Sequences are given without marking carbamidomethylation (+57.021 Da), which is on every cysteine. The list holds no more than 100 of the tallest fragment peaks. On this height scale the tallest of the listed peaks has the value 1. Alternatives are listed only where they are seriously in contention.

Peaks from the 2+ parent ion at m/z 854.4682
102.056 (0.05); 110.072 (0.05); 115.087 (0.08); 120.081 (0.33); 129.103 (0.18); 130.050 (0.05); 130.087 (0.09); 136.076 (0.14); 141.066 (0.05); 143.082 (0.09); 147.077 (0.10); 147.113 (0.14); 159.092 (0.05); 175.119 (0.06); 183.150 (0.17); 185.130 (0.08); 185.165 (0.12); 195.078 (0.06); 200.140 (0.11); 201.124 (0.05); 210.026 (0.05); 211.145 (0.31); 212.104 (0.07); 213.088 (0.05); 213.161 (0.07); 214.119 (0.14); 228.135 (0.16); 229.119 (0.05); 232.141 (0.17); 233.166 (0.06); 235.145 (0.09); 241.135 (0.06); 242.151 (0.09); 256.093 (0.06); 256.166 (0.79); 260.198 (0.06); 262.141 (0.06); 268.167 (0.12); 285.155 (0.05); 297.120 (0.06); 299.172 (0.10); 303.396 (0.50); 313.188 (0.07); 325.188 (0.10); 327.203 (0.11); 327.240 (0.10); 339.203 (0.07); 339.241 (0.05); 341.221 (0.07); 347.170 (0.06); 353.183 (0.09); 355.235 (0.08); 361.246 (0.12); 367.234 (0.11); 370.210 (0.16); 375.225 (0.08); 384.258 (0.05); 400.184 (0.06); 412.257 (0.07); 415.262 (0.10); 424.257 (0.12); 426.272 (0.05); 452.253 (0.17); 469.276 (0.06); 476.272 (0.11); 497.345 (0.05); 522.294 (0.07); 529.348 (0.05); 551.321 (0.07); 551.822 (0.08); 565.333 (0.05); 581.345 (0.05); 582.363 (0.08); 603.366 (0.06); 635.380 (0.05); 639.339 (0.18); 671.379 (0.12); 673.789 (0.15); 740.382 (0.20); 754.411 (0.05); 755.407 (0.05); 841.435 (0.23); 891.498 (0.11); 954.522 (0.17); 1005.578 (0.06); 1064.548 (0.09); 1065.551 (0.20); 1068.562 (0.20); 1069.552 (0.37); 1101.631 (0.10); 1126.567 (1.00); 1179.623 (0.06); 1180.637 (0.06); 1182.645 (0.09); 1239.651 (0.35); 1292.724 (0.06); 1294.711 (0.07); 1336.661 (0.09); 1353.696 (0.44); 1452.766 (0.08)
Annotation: 147.113: y1; 260.198: y2; 361.246: y3; 476.272: y4; 639.339: y5; 740.382: y6; 841.435: y7; 954.522: y8; 1069.552: y9; 1126.567: y10; 1239.651: y11; 1353.696: y12; 1452.766: y13; 143.082: b2; 256.166: b3; 355.235: b4; 469.276: b5; 582.363: b6; 754.411: b8; 129.103: y1-H2O; 130.087: y1-NH3; 1336.661: y12-NH3; 452.253: b5-NH3; 565.333: b6-NH3; 115.087: a2; 327.240: a4; 185.130: int. AL; 185.165: int. LV-CO; 200.140: int. NL-CO; 201.124: int. DL-CO; 213.161: int. LV; 214.119: int. VN; 228.135: int. NL; 229.119: int. DL; 285.155: int. NLG; 327.203: int. LVN; 400.184: int. NLGD; 136.076: imm(Y)
Candidates:
  AALVNLGDLTTYDTIK (prob. 0.99)
Formula: C76H126N18O26 | Theoretical neutral mass: 1706.9091 Da | Precursor mass error: +7.5 ppm | Matched intensity: 52% | Neutral mass: 1706.922 Da

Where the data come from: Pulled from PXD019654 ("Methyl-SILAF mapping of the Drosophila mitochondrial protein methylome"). Source organism: Drosophila melanogaster. Peptides were produced with trypsin as the protease. Acquired with HCD fragmentation.